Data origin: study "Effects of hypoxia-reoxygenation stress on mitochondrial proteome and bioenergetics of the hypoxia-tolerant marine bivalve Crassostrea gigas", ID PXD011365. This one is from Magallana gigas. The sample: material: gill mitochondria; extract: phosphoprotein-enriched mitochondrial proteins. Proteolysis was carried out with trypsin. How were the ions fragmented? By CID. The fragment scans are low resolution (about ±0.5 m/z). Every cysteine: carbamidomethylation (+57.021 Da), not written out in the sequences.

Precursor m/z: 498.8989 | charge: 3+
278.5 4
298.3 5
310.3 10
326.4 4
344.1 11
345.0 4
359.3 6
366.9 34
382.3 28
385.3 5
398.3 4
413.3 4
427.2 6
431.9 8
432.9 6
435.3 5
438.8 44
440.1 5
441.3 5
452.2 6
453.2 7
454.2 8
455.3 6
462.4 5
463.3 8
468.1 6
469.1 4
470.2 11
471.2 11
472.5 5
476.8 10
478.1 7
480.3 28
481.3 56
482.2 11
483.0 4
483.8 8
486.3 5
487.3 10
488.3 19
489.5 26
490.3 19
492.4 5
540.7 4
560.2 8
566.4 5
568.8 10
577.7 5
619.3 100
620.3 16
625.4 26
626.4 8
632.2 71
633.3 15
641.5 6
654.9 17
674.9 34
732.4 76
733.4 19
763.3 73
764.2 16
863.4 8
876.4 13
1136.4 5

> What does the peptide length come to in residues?
Length: 13 residues.

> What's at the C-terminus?
K, that is, lysine.

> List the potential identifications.
DPGACMMLMELVK, 99%

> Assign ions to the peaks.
[(310.3, "y5++"), (359.3, "y3"), (366.9, "y6++"), (382.3, "b7++"), (438.8, "b8++"), (470.2, "y4-H2O"), (471.2, "y4-NH3"), (488.3, "y4"), (568.8, "b10++ or y9-H2O++"), (577.7, "y9++"), (619.3, "y5"), (620.3, "y5 M+1"), (625.4, "b11++"), (632.2, "b6"), (633.3, "b6 M+1"), (674.9, "b12++"), (732.4, "y6"), (733.4, "y6 M+1"), (763.3, "b7"), (764.2, "b7 M+1"), (863.4, "y7"), (876.4, "b8"), (1136.4, "b10")]

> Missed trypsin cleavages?
None present.

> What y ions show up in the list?
y3, y4, y5, y6, y7 and y9.

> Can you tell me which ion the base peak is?
The signal at m/z 619.3 is annotated y5: the last 5 residues (MELVK), charge 1+.